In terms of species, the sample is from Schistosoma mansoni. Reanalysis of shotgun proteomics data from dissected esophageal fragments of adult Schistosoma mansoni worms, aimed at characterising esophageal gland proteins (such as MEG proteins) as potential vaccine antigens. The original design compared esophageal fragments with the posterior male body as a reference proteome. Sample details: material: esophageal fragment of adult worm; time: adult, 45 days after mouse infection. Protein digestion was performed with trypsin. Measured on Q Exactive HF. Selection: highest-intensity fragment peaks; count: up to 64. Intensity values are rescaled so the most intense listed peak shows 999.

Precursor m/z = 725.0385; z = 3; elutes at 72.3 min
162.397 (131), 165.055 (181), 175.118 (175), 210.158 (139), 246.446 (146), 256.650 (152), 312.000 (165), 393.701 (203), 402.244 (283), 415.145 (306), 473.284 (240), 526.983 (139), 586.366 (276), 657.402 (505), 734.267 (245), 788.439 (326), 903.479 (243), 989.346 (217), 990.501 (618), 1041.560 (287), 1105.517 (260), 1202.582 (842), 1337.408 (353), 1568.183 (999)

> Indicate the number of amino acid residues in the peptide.
The peptide has 21 residues.

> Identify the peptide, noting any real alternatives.
AATLLDSTVVPDSDMALALNR
Reliability: highly likely, 90%

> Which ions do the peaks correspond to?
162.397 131 none
165.055 181 none
175.118 175 y1
210.158 139 none
246.446 146 none
256.650 152 none
312.000 165 none
393.701 203 none
402.244 283 y3
415.145 306 PDSD internal
473.284 240 y4
526.983 139 none
586.366 276 y5
657.402 505 y6
734.267 245 none
788.439 326 y7
903.479 243 y8
989.346 217 none
990.501 618 y9
1041.560 287 none
1105.517 260 y10
1202.582 842 y11
1337.408 353 none
1568.183 999 none

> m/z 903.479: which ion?
The signal at m/z 903.479 is annotated y8: the last 8 residues (DMALALNR), charge 1+.

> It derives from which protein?
Ryanodine receptor related (A0A3Q0KS03), residues 2986 to 3006; the same sequence is also encoded elsewhere (other genes: 1).

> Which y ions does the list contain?
y1, y3, y4, y5, y6, y7, y8, y9, y10 and y11.

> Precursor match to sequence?
From the calculated m/z, 725.0438, an error of -7.3 ppm follows.